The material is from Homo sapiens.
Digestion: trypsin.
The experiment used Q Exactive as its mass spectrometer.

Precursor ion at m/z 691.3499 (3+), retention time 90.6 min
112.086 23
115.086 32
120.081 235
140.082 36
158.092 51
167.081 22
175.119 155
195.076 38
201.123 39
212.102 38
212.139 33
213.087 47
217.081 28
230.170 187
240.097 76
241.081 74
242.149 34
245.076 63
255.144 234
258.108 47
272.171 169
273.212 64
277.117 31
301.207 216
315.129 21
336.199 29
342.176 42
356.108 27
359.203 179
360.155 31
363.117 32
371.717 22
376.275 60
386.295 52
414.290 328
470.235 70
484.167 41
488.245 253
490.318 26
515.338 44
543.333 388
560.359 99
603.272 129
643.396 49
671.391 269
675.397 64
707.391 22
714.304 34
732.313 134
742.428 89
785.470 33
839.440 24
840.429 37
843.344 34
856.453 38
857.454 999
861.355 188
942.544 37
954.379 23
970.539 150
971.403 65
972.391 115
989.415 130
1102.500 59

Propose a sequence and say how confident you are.
[TMT6plex]-AIEQADLLQEEDESPR
Chance of being right: 99%

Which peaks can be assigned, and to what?
112.086 → R-NH3 immonium
158.092 → y1-NH3+
175.119 → y1+
217.081 → int ES
230.170 → whole tag
240.097 → int EQ-H2O
242.149 → int LQ
245.076 → int ED
255.144 → y2-NH3+
258.108 → int EQ
272.171 → y2+
273.212 → a1+
301.207 → b1+
315.129 → int QAD
342.176 → y3-NH3+
359.203 → y3+
386.295 → a2+
414.290 → b2+
470.235 → y4-H2O+
488.245 → y4+
515.338 → a3+
543.333 → b3+
603.272 → y5+
643.396 → a4+
671.391 → b4+
714.304 → y6-H2O+
732.313 → y6+
742.428 → b5+
839.440 → b6-H2O+
840.429 → b6-NH3+
843.344 → y7-H2O+
857.454 → b6+
861.355 → y7+
942.544 → a7+
970.539 → b7+
971.403 → y8-H2O+
972.391 → y8-NH3+
989.415 → y8+
1102.500 → y9+